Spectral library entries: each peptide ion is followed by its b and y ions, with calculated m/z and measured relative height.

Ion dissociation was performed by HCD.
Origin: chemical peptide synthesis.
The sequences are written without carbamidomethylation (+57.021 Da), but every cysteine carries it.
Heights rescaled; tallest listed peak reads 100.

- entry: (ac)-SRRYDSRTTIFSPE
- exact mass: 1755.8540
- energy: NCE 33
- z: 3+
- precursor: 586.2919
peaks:
peak_mz 148.060 y 5 assignment y1,
peak_mz 221.630 y 3 assignment b3++,
peak_mz 245.113 y 100 assignment y2,
peak_mz 286.151 y 2 assignment b2,
peak_mz 332.145 y 10 assignment y3,
peak_mz 360.675 y 25 assignment b5++,
peak_mz 442.252 y 1 assignment b3,
peak_mz 583.289 y 3 assignment b9++,
peak_mz 605.315 y 2 assignment b4,
peak_mz 639.831 y 9 assignment b10++,
peak_mz 693.345 y 2 assignment y6,
peak_mz 713.365 y 14 assignment b11++,
peak_mz 720.342 y 7 assignment b5,
peak_mz 736.362 y 2 assignment y12++,
peak_mz 756.881 y 9 assignment b12++,
peak_mz 1037.526 y 6 assignment y9
//

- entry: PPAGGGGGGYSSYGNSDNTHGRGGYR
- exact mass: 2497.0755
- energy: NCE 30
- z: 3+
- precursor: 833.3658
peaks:
peak_mz 195.113 y 12 assignment b2,
peak_mz 266.150 y 12 assignment b3,
peak_mz 509.252 y 88 assignment y9++,
peak_mz 864.378 y 25 assignment y16++,
peak_mz 945.909 y 12 assignment y17++,
peak_mz 1002.931 y 12 assignment y19++,
peak_mz 1031.442 y 25 assignment y20++,
peak_mz 1059.952 y 25 assignment y21++,
peak_mz 1088.463 y 25 assignment y22++,
peak_mz 1116.974 y 100 assignment y23++,
peak_mz 1152.492 y 88 assignment y24++,
peak_mz 1201.019 y 75 assignment y25++,
peak_mz 1481.593 y 12 assignment b17
//

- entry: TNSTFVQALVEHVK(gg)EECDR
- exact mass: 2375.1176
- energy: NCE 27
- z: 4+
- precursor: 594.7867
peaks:
peak_mz 175.119 y 5 assignment y1,
peak_mz 216.098 y 13 assignment b2,
peak_mz 303.130 y 3 assignment b3,
peak_mz 404.178 y 3 assignment b4,
peak_mz 450.177 y 3 assignment y3,
peak_mz 472.217 y 2 assignment y10+++,
peak_mz 509.912 y 5 assignment y11+++,
peak_mz 533.591 y 2 assignment y12+++,
peak_mz 551.246 y 17 assignment b5,
peak_mz 576.277 y 5 assignment y13+++,
peak_mz 579.219 y 3 assignment y4,
peak_mz 593.767 y 13 assignment y8++,
peak_mz 609.300 y 3 assignment y14+++,
peak_mz 650.314 y 11 assignment b6,
peak_mz 658.288 y 24 assignment y9++,
peak_mz 692.006 y 2 assignment y16+++,
peak_mz 707.823 y 66 assignment y10++,
peak_mz 721.016 y 3 assignment y17+++,
peak_mz 764.365 y 64 assignment y11++,
peak_mz 778.373 y 6 assignment b7,
peak_mz 799.883 y 100 assignment y12++,
peak_mz 834.939 y 4 assignment b14++,
peak_mz 849.410 y 7 assignment b8,
peak_mz 863.912 y 41 assignment y13++,
peak_mz 913.447 y 7 assignment y14++,
peak_mz 950.400 y 7 assignment y6,
peak_mz 962.494 y 2 assignment b9,
peak_mz 986.981 y 5 assignment y15++,
peak_mz 1049.468 y 5 assignment y7,
peak_mz 1315.570 y 2 assignment y9
//

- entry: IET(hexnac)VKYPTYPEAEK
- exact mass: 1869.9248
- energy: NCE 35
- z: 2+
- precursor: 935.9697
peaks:
peak_mz 147.113 y 9 assignment y1,
peak_mz 243.134 y 36 assignment b2,
peak_mz 276.155 y 3 assignment y2,
peak_mz 347.193 y 17 assignment y3,
peak_mz 573.288 y 78 assignment y5,
peak_mz 613.309 y 3 assignment y10++,
peak_mz 736.351 y 15 assignment y6,
peak_mz 837.399 y 3 assignment y7,
peak_mz 934.452 y 100 assignment y8,
peak_mz 1097.515 y 55 assignment y9,
peak_mz 1225.610 y 24 assignment y10,
peak_mz 1324.678 y 2 assignment y11
//

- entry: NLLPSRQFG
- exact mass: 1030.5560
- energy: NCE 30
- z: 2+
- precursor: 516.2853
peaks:
peak_mz 228.134 y 31 assignment b2,
peak_mz 341.218 y 25 assignment b3,
peak_mz 346.180 y 13 assignment y6++,
peak_mz 402.722 y 4 assignment y7++,
peak_mz 594.299 y 2 assignment y5,
peak_mz 691.352 y 100 assignment y6,
peak_mz 804.436 y 22 assignment y7
//

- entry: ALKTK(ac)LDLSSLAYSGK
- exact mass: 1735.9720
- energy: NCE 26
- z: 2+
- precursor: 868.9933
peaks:
peak_mz 147.113 y 9 assignment y1,
peak_mz 185.128 y 2 assignment b2,
peak_mz 204.134 y 12 assignment y2,
peak_mz 291.166 y 27 assignment y3,
peak_mz 313.223 y 10 assignment b3,
peak_mz 414.271 y 18 assignment b4,
peak_mz 454.230 y 21 assignment y4,
peak_mz 525.267 y 20 assignment y5,
peak_mz 584.377 y 22 assignment b5,
peak_mz 638.351 y 7 assignment y6,
peak_mz 697.461 y 18 assignment b6,
peak_mz 725.383 y 10 assignment y7,
peak_mz 776.933 y 100 assignment y14++,
peak_mz 812.415 y 18 assignment y8,
peak_mz 833.475 y 4 assignment y15++,
peak_mz 925.499 y 22 assignment y9,
peak_mz 1012.604 y 4 assignment b9,
peak_mz 1040.526 y 45 assignment y10,
peak_mz 1153.610 y 50 assignment y11,
peak_mz 1212.720 y 4 assignment b11,
peak_mz 1283.757 y 13 assignment b12,
peak_mz 1323.715 y 32 assignment y12,
peak_mz 1424.763 y 55 assignment y13,
peak_mz 1446.820 y 11 assignment b13,
peak_mz 1552.858 y 4 assignment y14
//

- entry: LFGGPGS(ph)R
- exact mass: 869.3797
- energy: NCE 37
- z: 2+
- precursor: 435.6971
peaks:
peak_mz 175.119 y 100 assignment y1,
peak_mz 248.599 y 9 assignment y4++,
peak_mz 261.160 y 36 assignment b2,
peak_mz 318.181 y 12 assignment b3,
peak_mz 553.213 y 10 assignment y5,
peak_mz 610.234 y 29 assignment y6
//

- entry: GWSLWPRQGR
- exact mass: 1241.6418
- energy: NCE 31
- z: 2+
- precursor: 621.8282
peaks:
peak_mz 175.119 y 67 assignment y1,
peak_mz 244.108 y 98 assignment b2,
peak_mz 307.180 y 35 assignment y5++,
peak_mz 331.140 y 100 assignment b3,
peak_mz 360.199 y 38 assignment y3,
peak_mz 400.220 y 48 assignment y6++,
peak_mz 444.224 y 20 assignment b4,
peak_mz 456.762 y 18 assignment y7++,
peak_mz 500.278 y 50 assignment y8++,
peak_mz 593.317 y 12 assignment y9++,
peak_mz 613.353 y 100 assignment y5,
peak_mz 630.303 y 15 assignment b5,
peak_mz 799.432 y 38 assignment y6,
peak_mz 999.548 y 15 assignment y8,
peak_mz 1068.537 y 20 assignment b9
//

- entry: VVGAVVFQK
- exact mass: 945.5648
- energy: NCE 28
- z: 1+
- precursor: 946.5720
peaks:
peak_mz 147.113 y 7 assignment y1,
peak_mz 275.171 y 14 assignment y2,
peak_mz 327.203 y 70 assignment b4,
peak_mz 422.240 y 86 assignment y3,
peak_mz 426.271 y 100 assignment b5,
peak_mz 521.308 y 64 assignment y4,
peak_mz 525.340 y 44 assignment b6,
peak_mz 620.377 y 18 assignment y5,
peak_mz 672.408 y 32 assignment b7,
peak_mz 748.435 y 41 assignment y7,
peak_mz 800.466 y 13 assignment b8
//

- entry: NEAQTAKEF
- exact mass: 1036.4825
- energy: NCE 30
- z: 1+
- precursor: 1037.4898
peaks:
peak_mz 244.093 y 67 assignment b2,
peak_mz 315.130 y 51 assignment b3,
peak_mz 423.224 y 51 assignment y3,
peak_mz 443.188 y 21 assignment b4,
peak_mz 494.261 y 24 assignment y4,
peak_mz 544.236 y 41 assignment b5,
peak_mz 595.309 y 36 assignment y5,
peak_mz 615.273 y 32 assignment b6,
peak_mz 794.404 y 29 assignment y7,
peak_mz 872.411 y 100 assignment b8
//

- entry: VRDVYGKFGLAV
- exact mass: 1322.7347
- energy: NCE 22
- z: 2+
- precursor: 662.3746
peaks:
peak_mz 118.086 y 2 assignment y1,
peak_mz 189.123 y 5 assignment y2,
peak_mz 256.177 y 5 assignment b2,
peak_mz 359.229 y 4 assignment y4,
peak_mz 371.204 y 5 assignment b3,
peak_mz 470.272 y 10 assignment b4,
peak_mz 483.264 y 4 assignment b8++,
peak_mz 506.297 y 7 assignment y5,
peak_mz 511.775 y 5 assignment b9++,
peak_mz 568.317 y 58 assignment b10++,
peak_mz 603.835 y 100 assignment b11++,
peak_mz 612.840 y 26 assignment y11++,
peak_mz 633.336 y 24 assignment b5,
peak_mz 690.357 y 8 assignment b6,
peak_mz 691.414 y 7 assignment y7,
peak_mz 818.452 y 16 assignment b7,
peak_mz 854.477 y 3 assignment y8,
peak_mz 953.545 y 3 assignment y9,
peak_mz 965.520 y 7 assignment b8,
peak_mz 1068.572 y 7 assignment y10
//

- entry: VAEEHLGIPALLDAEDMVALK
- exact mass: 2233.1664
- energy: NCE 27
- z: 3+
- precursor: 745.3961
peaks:
peak_mz 147.113 y 12 assignment y1,
peak_mz 171.113 y 4 assignment b2,
peak_mz 260.197 y 5 assignment y2,
peak_mz 331.234 y 16 assignment y3,
peak_mz 425.227 y 4 assignment b8++,
peak_mz 429.198 y 4 assignment b4,
peak_mz 430.302 y 7 assignment y4,
peak_mz 473.753 y 14 assignment b9++,
peak_mz 509.272 y 36 assignment b10++,
peak_mz 552.784 y 7 assignment y10++,
peak_mz 561.343 y 9 assignment y5,
peak_mz 565.814 y 30 assignment b11++,
peak_mz 622.356 y 7 assignment b12++,
peak_mz 676.370 y 18 assignment y6,
peak_mz 679.341 y 9 assignment b6,
peak_mz 679.869 y 9 assignment b13++,
peak_mz 693.371 y 21 assignment y13++,
peak_mz 715.388 y 5 assignment b14++,
peak_mz 736.362 y 18 assignment b7,
peak_mz 805.412 y 30 assignment y7,
peak_mz 837.423 y 2 assignment b16++,
peak_mz 849.446 y 82 assignment b8,
peak_mz 876.450 y 43 assignment y8,
peak_mz 952.477 y 5 assignment b18++,
peak_mz 991.477 y 100 assignment y9,
peak_mz 1017.536 y 59 assignment b10,
peak_mz 1104.561 y 36 assignment y10,
peak_mz 1130.620 y 45 assignment b11,
peak_mz 1217.645 y 7 assignment y11
//